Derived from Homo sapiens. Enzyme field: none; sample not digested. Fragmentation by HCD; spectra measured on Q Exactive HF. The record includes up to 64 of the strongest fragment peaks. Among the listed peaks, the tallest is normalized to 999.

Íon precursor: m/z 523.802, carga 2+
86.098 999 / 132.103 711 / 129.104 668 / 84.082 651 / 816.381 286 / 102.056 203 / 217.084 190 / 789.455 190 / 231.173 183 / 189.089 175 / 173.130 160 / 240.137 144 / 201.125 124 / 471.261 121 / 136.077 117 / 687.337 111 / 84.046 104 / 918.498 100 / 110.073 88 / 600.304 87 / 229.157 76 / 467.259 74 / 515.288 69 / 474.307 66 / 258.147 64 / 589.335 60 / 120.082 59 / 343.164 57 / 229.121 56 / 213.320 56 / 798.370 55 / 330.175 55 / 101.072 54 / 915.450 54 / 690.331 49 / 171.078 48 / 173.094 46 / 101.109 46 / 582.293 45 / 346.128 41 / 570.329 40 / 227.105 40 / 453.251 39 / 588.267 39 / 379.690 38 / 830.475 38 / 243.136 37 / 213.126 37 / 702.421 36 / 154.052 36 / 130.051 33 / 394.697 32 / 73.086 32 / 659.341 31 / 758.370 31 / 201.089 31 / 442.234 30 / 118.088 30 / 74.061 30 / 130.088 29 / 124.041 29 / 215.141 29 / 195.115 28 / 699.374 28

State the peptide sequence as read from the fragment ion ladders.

The uncharged mass of the precursor at m/z 523.802 (2+) is 1045.589 Da.

Take water plus a proton (19.018) as the start and read the y series from the C-terminus:
y1 132.103: +113.085 = L/I
y ion 474.307: +342.204 = a gap that this step does not resolve
y ion 589.335: +115.028 = D
y ion 702.421: +113.086 = L/I
y ion 789.455: +87.034 = S
y ion 918.498: +129.043 = E
Interval from the last y ion to the full peptide (MH+): 128.10 = K

That gives KESLD[gap 342.204]L; these steps do not settle the rest. Any L could be I.

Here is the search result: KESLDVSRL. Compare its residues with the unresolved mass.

VSR weighs 342.202, for the gap of 342.204.
Its calculated mass is 1045.577 Da, and the precursor gives 1045.589.

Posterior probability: 99%
Assignments: y1 (132.103) | y4 (474.307) | y5 (589.335) | y6 (702.421) | y7 (789.455) | y8 (918.498) | b2 (258.147) | b2-H2O (240.137) | a1 (101.109) | p-NH3^2 (515.288) | internal ESL (330.175) | imm. E-H2O (84.046) | imm. K-NH3 (84.082) | imm. L/I (86.098) | imm. E (102.056)
Probable co-eluting peptide: SEEKGGVEVL, charge 2, m/z 523.78; its peaks: b2 (217.084) | y2 (231.173) | b3 (346.128) | b6 (588.267) | b7 (687.337) | b8 (816.381) | y8 (830.475) | b9 (915.450)